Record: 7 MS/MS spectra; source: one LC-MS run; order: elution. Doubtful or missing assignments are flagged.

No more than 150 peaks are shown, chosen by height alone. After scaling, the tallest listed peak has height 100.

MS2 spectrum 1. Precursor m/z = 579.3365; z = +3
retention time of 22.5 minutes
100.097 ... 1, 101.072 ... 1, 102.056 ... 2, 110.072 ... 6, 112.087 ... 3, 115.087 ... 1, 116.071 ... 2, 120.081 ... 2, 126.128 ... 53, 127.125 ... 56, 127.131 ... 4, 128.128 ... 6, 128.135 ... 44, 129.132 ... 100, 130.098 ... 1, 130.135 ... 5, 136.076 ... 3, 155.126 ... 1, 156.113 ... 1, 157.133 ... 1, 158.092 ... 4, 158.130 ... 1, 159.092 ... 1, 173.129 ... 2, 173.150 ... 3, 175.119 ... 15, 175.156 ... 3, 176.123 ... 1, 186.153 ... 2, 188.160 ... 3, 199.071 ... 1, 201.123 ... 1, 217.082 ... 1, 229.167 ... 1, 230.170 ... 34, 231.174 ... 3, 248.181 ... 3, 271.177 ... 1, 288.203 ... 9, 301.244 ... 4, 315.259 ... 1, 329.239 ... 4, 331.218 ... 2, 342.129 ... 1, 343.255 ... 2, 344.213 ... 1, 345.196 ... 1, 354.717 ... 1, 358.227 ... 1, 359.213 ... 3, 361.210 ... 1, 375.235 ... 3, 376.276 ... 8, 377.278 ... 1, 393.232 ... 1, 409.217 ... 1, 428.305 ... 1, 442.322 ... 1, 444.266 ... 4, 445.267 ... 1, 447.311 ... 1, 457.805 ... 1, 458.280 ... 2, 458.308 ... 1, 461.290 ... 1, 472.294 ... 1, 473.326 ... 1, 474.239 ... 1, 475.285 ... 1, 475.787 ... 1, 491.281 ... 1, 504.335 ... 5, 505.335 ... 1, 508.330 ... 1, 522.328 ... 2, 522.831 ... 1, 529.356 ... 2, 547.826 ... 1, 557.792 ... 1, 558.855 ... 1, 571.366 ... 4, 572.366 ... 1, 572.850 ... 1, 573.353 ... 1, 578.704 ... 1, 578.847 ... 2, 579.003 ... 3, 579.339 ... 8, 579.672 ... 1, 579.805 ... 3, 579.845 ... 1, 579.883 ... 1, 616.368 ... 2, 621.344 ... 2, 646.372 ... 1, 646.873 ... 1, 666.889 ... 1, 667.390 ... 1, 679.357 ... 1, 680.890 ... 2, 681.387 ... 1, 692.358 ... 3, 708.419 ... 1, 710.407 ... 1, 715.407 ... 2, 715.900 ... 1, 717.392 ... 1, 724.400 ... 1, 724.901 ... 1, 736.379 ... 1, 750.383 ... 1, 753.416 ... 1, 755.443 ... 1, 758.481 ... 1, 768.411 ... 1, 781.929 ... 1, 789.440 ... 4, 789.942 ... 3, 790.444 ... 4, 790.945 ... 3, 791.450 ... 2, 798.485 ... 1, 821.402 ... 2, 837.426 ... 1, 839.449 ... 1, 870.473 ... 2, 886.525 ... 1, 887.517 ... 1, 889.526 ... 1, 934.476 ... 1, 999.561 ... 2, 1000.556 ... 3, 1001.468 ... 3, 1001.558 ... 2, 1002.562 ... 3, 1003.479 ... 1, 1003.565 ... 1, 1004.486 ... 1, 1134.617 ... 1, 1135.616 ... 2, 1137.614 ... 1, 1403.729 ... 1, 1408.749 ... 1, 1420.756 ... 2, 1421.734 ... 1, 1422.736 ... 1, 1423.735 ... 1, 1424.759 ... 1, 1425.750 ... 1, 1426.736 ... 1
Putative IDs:
#1 (tmt)-VDK(tmt)LETSESLR selected as M+1 99%
Theoretical neutral mass: 1733.9929 Da; Intensity explained: 70%; Precursor neutral mass: 1734.988 Da (M+1 peak)
What each peak is: 102.056 -> E immonium; 112.087 -> R-NH3 immonium; 126.128 -> reporter ion; 127.125 -> reporter ion; 127.131 -> reporter ion; 128.128 -> reporter ion; 128.135 -> reporter ion; 129.132 -> reporter ion; 130.135 -> reporter ion; 158.092 -> y1-NH3; 175.119 -> y1; 176.123 -> y1 isotope; 230.170 -> intact tag; 231.174 -> intact tag isotope; 271.177 -> y2-NH3; 288.203 -> y2; 301.244 -> a1; 329.239 -> b1; 375.235 -> y3; 444.266 -> b2; 445.267 -> b2 isotope; 457.805 -> b4^2; 458.308 -> b4^2 isotope; 522.328 -> b5^2; 522.831 -> b5^2 isotope; 572.850 -> b6^2; 573.353 -> b6^2 isotope; 579.003 -> precursor^3; 579.339 -> precursor^3 isotope; 579.672 -> precursor^3 2nd isotope; 616.368 -> b7^2; 646.372 -> y9^2; 646.873 -> y9^2 isotope; 680.890 -> b8^2; 681.387 -> b8^2 isotope; 692.358 -> y6; 715.407 -> b9-H2O^2; 715.900 -> b9-NH3^2; 724.400 -> b9^2; 724.901 -> b9^2 isotope; 821.402 -> y7; 934.476 -> y8

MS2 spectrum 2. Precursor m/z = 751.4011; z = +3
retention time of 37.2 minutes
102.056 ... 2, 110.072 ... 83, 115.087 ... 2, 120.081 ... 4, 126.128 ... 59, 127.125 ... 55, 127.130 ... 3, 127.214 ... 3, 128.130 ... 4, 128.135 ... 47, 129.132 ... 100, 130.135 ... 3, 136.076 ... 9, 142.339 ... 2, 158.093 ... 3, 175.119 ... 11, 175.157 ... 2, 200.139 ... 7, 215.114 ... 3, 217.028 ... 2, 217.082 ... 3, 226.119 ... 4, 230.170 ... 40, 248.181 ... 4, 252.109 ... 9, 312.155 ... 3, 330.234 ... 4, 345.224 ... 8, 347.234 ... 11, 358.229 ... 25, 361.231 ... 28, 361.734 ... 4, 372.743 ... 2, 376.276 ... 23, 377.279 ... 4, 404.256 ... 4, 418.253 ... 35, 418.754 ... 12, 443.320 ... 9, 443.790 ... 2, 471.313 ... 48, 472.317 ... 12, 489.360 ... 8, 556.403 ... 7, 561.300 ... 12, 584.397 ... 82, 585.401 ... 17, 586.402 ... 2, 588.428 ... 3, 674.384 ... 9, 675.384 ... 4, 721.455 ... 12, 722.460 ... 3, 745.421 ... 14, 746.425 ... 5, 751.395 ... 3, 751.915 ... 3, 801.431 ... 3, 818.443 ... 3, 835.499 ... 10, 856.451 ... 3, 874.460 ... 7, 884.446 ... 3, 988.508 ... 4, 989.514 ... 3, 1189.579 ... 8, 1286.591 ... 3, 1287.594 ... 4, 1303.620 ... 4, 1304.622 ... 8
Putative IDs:
#1 (tmt)-QLLHNINSNNEALSELGR selected as M+1 98%
Theoretical neutral mass: 2250.1919 Da; Intensity explained: 88%; Precursor neutral mass: 2251.181 Da (M+1 peak)
What each peak is: 102.056 -> E immonium; 110.072 -> H immonium; 126.128 -> reporter ion; 127.125 -> reporter ion; 127.130 -> reporter ion; 128.130 -> reporter ion; 128.135 -> reporter ion; 129.132 -> reporter ion; 130.135 -> reporter ion; 158.093 -> y1-NH3; 175.119 -> y1; 215.114 -> y2-NH3; 217.082 -> int(SE); 230.170 -> intact tag; 252.109 -> int(HN); 330.234 -> a1; 345.224 -> y3; 358.229 -> b1; 361.231 -> b4^2; 361.734 -> b4^2 isotope; 418.253 -> b5^2; 418.754 -> b5^2 isotope; 443.320 -> a2; 471.313 -> b2; 472.317 -> b2 isotope; 556.403 -> a3; 561.300 -> y5; 584.397 -> b3; 585.401 -> b3 isotope; 586.402 -> b3 2nd isotope; 674.384 -> y6; 675.384 -> y6 isotope; 721.455 -> b4; 722.460 -> b4 isotope; 745.421 -> y7; 746.425 -> y7 isotope; 835.499 -> b5; 856.451 -> y8-H2O; 874.460 -> y8; 988.508 -> y9; 989.514 -> y9 isotope; 1189.579 -> y11; 1286.591 -> y12-NH3; 1287.594 -> y12-NH3 isotope; 1303.620 -> y12; 1304.622 -> y12 isotope

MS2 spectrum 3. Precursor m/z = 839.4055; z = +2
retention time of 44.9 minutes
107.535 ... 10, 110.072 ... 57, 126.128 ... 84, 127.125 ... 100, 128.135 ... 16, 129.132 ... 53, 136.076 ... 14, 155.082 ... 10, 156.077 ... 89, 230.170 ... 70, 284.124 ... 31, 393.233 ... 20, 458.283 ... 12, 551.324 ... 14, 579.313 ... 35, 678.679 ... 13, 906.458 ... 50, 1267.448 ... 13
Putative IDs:
#1 (tmt)-YWPTEPGEYAVH 85%
Theoretical neutral mass: 1676.8038 Da; Intensity explained: 93%; Precursor neutral mass: 1676.796 Da
What each peak is: 110.072 -> H immonium; 126.128 -> reporter ion; 127.125 -> reporter ion; 128.135 -> reporter ion; 129.132 -> reporter ion; 136.076 -> Y immonium; 155.082 -> int(PG); 156.077 -> y1; 230.170 -> intact tag; 284.124 -> int(EPG); 393.233 -> b1; 551.324 -> a2; 579.313 -> b2; 906.458 -> b5

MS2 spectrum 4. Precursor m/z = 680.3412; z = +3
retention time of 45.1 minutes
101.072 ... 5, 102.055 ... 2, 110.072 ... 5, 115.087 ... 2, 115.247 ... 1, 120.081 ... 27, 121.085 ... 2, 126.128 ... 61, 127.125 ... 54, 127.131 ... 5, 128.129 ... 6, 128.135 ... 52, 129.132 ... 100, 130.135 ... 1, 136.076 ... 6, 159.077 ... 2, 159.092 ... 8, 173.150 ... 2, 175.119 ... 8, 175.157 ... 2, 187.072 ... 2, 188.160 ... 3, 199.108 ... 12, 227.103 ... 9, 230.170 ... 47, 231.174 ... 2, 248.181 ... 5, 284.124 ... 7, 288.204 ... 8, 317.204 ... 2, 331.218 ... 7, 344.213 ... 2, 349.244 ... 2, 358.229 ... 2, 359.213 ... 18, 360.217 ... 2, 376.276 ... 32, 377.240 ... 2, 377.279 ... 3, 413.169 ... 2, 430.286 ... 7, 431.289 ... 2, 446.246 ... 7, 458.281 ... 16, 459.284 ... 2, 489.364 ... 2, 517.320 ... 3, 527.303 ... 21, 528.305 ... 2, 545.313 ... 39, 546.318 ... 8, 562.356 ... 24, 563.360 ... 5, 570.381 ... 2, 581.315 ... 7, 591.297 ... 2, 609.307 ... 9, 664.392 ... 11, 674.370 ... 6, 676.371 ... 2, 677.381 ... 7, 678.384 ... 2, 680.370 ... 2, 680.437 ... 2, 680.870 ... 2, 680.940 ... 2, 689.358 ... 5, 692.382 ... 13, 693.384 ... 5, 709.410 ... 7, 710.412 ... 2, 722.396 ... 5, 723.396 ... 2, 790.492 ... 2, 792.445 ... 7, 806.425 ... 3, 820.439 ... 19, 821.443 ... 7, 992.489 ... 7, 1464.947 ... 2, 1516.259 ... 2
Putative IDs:
#1 (tmt)-EVSFQPEGEEDWK(tmt) selected as M+1 99%
Theoretical neutral mass: 2037.0097 Da; Intensity explained: 84%; Precursor neutral mass: 2038.002 Da (M+1 peak)
What each peak is: 101.072 -> Q immonium; 102.055 -> E immonium; 120.081 -> F immonium; 121.085 -> F immonium isotope; 126.128 -> reporter ion; 127.125 -> reporter ion; 127.131 -> reporter ion; 128.129 -> reporter ion; 128.135 -> reporter ion; 129.132 -> reporter ion; 130.135 -> reporter ion; 159.077 -> int(EG-CO); 159.092 -> W immonium; 187.072 -> int(EG); 199.108 -> int(PE-CO); 227.103 -> int(PE); 230.170 -> intact tag; 231.174 -> intact tag isotope; 284.124 -> int(PEG); 331.218 -> a1; 359.213 -> b1; 360.217 -> b1 isotope; 376.276 -> y1; 377.279 -> y1 isotope; 413.169 -> int(PEGE); 430.286 -> a2; 431.289 -> a2 isotope; 458.281 -> b2; 459.284 -> b2 isotope; 517.320 -> a3; 527.303 -> b3-H2O; 528.305 -> b3-H2O isotope; 545.313 -> b3; 546.318 -> b3 isotope; 562.356 -> y2; 563.360 -> y2 isotope; 674.370 -> b4-H2O; 677.381 -> y3; 678.384 -> y3 isotope; 692.382 -> b4; 693.384 -> b4 isotope; 792.445 -> a5; 806.425 -> y4; 820.439 -> b5; 821.443 -> b5 isotope; 992.489 -> y6

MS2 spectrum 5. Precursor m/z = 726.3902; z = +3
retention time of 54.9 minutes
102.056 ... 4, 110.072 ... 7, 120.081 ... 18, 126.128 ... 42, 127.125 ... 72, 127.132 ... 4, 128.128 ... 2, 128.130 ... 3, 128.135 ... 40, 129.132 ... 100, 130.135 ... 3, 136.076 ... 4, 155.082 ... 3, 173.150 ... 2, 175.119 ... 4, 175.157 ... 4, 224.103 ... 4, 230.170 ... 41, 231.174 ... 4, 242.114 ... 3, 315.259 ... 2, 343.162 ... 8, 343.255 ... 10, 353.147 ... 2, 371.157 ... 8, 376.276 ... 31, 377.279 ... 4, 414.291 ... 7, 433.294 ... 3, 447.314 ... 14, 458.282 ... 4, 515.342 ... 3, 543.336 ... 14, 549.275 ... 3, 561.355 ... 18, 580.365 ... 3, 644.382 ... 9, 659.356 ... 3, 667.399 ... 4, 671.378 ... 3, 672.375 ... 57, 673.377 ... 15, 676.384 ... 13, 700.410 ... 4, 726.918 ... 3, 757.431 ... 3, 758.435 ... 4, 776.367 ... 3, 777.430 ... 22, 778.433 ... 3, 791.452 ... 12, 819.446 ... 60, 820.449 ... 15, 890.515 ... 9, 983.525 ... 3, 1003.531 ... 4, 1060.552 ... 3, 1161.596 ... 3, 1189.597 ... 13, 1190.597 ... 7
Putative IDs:
#1 (tmt)-VELEGPEIEGPESGFK(tmt) selected as M+2 90%
Theoretical neutral mass: 2174.1513 Da; Intensity explained: 51%; Precursor neutral mass: 2176.149 Da (M+2 peak)
What each peak is: 102.056 -> E immonium; 120.081 -> F immonium; 126.128 -> reporter ion; 127.125 -> reporter ion; 127.132 -> reporter ion; 128.128 -> reporter ion; 128.130 -> reporter ion; 128.135 -> reporter ion; 129.132 -> reporter ion; 130.135 -> reporter ion; 230.170 -> intact tag; 231.174 -> intact tag isotope; 376.276 -> y1; 377.279 -> y1 isotope; 458.282 -> b2; 580.365 -> y3; 667.399 -> y4; 700.410 -> b4; 757.431 -> b5; 758.435 -> b5 isotope; 983.525 -> b7

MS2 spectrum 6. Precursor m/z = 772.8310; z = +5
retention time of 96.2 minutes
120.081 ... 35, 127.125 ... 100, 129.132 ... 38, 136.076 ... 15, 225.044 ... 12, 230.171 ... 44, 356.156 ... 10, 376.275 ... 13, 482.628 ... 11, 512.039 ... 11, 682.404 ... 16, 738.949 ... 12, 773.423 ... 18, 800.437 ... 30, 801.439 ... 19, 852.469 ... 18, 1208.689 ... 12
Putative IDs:
#1 (tmt)-LNEVDFYEPFMDK(tmt)PVVIPGK(tmt)PYSEK(tmt) selected as M+2 60%
Precursor neutral mass: 3859.119 Da (M+2 peak)
What each peak is: 120.081 -> F immonium; 127.125 -> reporter ion; 129.132 -> reporter ion; 136.076 -> Y immonium; 230.171 -> intact tag; 376.275 -> y1; 682.404 -> y8^2; 738.949 -> y9^2; 800.437 -> b5; 801.439 -> b5 isotope; 852.469 -> y5

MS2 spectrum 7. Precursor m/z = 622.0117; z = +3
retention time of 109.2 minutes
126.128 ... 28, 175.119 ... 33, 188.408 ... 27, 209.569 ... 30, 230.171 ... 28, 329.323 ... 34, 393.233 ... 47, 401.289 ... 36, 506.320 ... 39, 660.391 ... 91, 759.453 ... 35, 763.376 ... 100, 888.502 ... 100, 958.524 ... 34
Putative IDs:
#1 (tmt)-YLPGVELVSC(cam)DLLR selected as M+1 99%
Theoretical neutral mass: 1862.0175 Da; Intensity explained: 81%; Precursor neutral mass: 1863.013 Da (M+1 peak)
What each peak is: 126.128 -> reporter ion; 175.119 -> y1; 230.171 -> intact tag; 393.233 -> b1; 401.289 -> y3; 506.320 -> b2; 660.391 -> b4; 759.453 -> b5; 763.376 -> y6; 888.502 -> b6

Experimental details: organism=Danio rerio. Experimental condition: material: testis; time: 21 days exposure. Proteins were digested with trypsin. MS used: Q Exactive.